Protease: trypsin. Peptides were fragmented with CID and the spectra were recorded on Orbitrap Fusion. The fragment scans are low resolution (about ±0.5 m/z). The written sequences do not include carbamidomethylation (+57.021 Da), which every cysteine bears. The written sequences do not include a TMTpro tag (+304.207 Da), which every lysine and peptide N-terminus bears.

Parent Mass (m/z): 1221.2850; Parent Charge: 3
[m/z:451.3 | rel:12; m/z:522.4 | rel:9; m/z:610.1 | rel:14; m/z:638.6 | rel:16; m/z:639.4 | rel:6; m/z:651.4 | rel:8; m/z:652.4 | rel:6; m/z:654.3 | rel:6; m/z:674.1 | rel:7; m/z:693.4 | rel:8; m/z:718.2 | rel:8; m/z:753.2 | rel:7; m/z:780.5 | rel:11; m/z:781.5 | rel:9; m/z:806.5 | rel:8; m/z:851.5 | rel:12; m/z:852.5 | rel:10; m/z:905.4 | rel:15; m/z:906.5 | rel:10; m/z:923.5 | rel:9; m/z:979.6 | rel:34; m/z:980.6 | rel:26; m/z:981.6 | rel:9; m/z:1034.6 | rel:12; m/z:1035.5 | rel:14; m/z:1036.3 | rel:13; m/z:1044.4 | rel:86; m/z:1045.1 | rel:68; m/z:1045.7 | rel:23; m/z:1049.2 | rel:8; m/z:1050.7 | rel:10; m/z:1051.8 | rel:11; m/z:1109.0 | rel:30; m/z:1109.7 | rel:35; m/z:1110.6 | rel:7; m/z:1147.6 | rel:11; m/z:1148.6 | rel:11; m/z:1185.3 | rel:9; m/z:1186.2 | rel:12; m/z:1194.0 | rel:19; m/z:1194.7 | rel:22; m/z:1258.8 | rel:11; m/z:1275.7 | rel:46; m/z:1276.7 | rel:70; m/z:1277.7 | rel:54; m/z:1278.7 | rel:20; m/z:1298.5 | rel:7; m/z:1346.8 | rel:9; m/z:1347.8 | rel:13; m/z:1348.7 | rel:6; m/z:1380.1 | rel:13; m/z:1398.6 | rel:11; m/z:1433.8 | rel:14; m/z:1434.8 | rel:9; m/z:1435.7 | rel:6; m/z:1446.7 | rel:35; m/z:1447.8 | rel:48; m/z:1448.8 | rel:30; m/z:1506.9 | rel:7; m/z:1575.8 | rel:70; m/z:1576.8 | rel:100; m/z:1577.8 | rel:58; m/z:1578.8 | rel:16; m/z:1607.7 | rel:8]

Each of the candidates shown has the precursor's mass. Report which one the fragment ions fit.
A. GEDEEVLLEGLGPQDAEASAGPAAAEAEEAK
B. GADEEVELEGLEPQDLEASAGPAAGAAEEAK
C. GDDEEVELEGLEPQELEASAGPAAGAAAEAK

B = GADEEVELEGLEPQDLEASAGPAAGAAEEAK. A count of matched b and y ions gives 12 for A, 24 for B and 5 for C.

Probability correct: 99%
Fragment ions:
| m/z | ion |
|---|---|
| 451.3 | y1 |
| 522.4 | y2 |
| 610.1 | y10++ |
| 638.6 | y11++ |
| 651.4 | y3 |
| 674.1 | y12++ |
| 753.2 | y14++ |
| 780.5 | y4 |
| 806.5 | b5 |
| 851.5 | y5 |
| 905.4 | b6 |
| 906.5 | b6 isotope |
| 979.6 | y7 |
| 980.6 | y7 isotope |
| 1034.6 | b7 |
| 1044.4 | y19++ |
| 1050.7 | y8 |
| 1109.0 | y20++ |
| 1147.6 | b8 |
| 1185.3 | b20-H2O++ or y22-NH3++ |
| 1194.0 | y22++ or b20++ |
| 1275.7 | y11 |
| 1276.7 | b9 |
| 1277.7 | b9 isotope |
| 1346.8 | y12 |
| 1433.8 | y13 |
| 1434.8 | y13 isotope |
| 1446.7 | b11 |
| 1575.8 | b12 |